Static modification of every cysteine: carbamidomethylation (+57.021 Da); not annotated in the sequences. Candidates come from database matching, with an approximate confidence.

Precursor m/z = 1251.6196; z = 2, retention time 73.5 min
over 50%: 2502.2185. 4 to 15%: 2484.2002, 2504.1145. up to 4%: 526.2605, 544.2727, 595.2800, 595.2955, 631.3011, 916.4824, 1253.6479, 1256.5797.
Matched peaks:
y8 916.4824
b7 544.2727
b8 +S 631.3011
b7-H2O 526.2605
precursor 2502.2185
Putative peptide: TAGGSVASPSDLDVTDIQDNALTVR
Probability correct: 0.60
Close rivals: none close
Observed mass: 2501.225 Da

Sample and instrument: Proteolytic enzyme: trypsin. Recorded on timsTOF Pro.